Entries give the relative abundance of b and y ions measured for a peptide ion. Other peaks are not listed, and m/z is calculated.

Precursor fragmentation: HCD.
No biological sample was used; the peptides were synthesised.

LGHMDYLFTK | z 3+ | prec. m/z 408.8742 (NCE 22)
147.113 416 y1
198.118 76 y3^2
248.160 220 y2
254.660 74 y4^2
277.623 127 b5^2
308.172 67 b3
359.155 73 b6^2
395.229 999 y3
415.697 40 b7^2
508.313 284 y4
527.755 22 y8^2
539.755 18 b9^2
554.239 179 b5
556.266 823 y9^2
671.376 84 y5
717.302 715 b6
786.403 66 y6
830.387 98 b7
917.444 88 y7

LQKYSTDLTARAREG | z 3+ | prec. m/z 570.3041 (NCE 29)
242.150 197 b2
370.245 16 b3
437.249 153 y8^2
545.286 39 y10^2
588.802 246 y11^2
670.334 735 y12^2
734.381 999 y13^2
798.410 44 y14^2
836.415 20 b7

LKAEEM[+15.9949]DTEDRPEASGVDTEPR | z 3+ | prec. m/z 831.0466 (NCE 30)
175.119 56 y1
242.186 507 b2
272.172 816 y2
313.223 169 b3
442.266 91 b4
502.262 526 y4
571.309 73 b5
579.275 51 y11^2
617.289 22 y5
657.326 313 y12^2
667.798 51 b11^2
714.839 227 y13^2
716.357 19 y6
718.344 29 b6
773.379 55 y7
779.361 54 y14^2
780.846 28 b13^2
816.365 46 b14^2
829.884 416 y15^2
833.371 82 b7
860.411 62 y8
887.398 194 y16^2
888.391 62 b16^2
931.448 72 y9
937.925 23 b17^2
960.916 197 y17^2
995.439 136 b18^2
1025.437 224 y18^2
1063.461 30 b9
1089.958 228 y19^2
1110.484 136 b20^2
1125.477 999 y20^2
1157.543 125 y11
1178.488 36 b10
1189.524 34 y21^2

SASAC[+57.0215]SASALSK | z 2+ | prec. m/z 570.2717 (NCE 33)
147.113 335 y1
159.076 833 b2
234.145 342 y2
246.108 280 b3
347.229 215 y3
412.203 420 y8^2
418.266 92 y4
505.298 227 y5
576.335 256 y6
663.367 999 y7
823.398 965 y8
894.435 401 y9
981.467 571 y10
993.431 94 b11

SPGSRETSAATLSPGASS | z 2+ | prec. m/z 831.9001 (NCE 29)
106.050 3 y1
185.092 17 b2
193.082 25 y2
242.114 50 b3
264.119 17 y3
321.140 14 y4
329.146 9 b4
418.193 999 y5
437.207 6 b9^2
472.725 27 b10^2
485.247 8 b5
505.225 256 y6
523.249 53 b11^2
579.791 38 b12^2
618.309 13 y7
623.307 73 b13^2
671.833 13 b14^2
700.344 42 b15^2
715.337 18 b7
719.357 9 y8
735.863 33 b16^2
779.379 27 b17^2
790.394 4 y9
802.369 14 b8
873.406 48 b9
944.443 99 b10
1045.491 91 b11
1158.575 258 b12
1245.607 625 b13
1399.681 9 b15
1470.718 10 b16
1478.708 6 y16

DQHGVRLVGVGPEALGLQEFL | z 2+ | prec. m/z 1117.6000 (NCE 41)
132.102 140 y1
244.093 68 b2
279.170 259 y2
381.152 375 b3
438.173 250 b4
531.296 184 b10^2
536.271 19 y4
537.242 162 b5
559.807 428 b11^2
608.333 76 b12^2
672.855 999 b13^2
693.343 284 b6
708.373 574 b14^2
764.915 80 b15^2
793.426 175 b16^2
806.427 169 b7
905.495 324 b8
962.517 284 b9
1061.585 466 b10
1118.607 440 b11
1344.702 191 b13
1415.739 53 b14